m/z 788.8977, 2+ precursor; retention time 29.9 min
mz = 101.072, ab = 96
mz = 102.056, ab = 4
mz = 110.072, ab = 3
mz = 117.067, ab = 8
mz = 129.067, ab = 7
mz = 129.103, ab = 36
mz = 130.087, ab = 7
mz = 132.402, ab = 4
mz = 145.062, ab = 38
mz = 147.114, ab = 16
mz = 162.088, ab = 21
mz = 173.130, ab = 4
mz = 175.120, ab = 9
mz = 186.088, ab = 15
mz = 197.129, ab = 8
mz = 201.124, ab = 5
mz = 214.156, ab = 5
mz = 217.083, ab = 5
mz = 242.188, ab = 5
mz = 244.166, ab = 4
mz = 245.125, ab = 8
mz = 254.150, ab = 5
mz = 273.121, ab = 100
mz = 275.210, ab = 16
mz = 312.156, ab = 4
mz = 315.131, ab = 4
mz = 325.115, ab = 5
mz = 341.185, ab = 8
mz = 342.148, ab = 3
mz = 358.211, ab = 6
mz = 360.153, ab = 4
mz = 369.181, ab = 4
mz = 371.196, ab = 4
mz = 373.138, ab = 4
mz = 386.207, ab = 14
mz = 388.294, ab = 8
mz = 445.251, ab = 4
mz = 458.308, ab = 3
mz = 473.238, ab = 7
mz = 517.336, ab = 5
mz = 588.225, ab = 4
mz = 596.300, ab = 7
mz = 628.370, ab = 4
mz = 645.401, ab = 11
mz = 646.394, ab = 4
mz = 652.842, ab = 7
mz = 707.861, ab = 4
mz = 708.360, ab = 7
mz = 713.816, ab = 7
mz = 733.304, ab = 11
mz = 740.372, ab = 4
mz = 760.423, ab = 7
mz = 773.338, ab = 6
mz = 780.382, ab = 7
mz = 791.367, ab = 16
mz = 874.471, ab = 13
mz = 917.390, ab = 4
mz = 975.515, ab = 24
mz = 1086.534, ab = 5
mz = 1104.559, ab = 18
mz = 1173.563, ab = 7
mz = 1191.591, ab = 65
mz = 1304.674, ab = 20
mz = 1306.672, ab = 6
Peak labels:
- 101.072: imm Q
- 102.056: imm E
- 117.067: a2+
- 129.103: y1-H2O+
- 130.087: y1-NH3+
- 145.062: b2+
- 147.114: y1+
- 173.130: internal LS-CO
- 186.088: internal GQ
- 201.124: internal LS
- 217.083: internal SE
- 242.188: internal LK
- 245.125: a3+
- 273.121: b3+
- 275.210: y2+
- 358.211: a4+
- 369.181: b4-NH3+
- 371.196: internal QEL
- 373.138: internal DQE
- 386.207: b4+
- 388.294: y3+
- 473.238: b5+
- 517.336: y4+
- 596.300: y10++
- 628.370: y5-NH3+
- 645.401: y5+
- 652.842: y11++
- 707.861: y12-H2O++
- 708.360: y12-NH3++
- 760.423: y6+
- 780.382: prec-NH3++
- 874.471: y7+
- 975.515: y8+
- 1104.559: y9+
- 1191.591: y10+
- 1304.674: y11+
Best hit: SGQLSETNDQELKK
P(correct): 0.99
Formula: C64H109N19O27; Precursor mass error: +4.3 ppm; Intensity explained: 78%; Cleavages seen: 12 of 13; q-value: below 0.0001; From protein: Protein phosphatase 2A structural subunit (TPD3, Q5ADN1); Neutral mass: 1575.781 Da; Order taken from the database: S1-G2

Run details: Species: Candida albicans. Sample details: material: isolated mitochondria; extract: FASP trypsin digest. The proteins had been digested by trypsin. Fragmentation: HCD; instrument: LTQ Orbitrap Elite.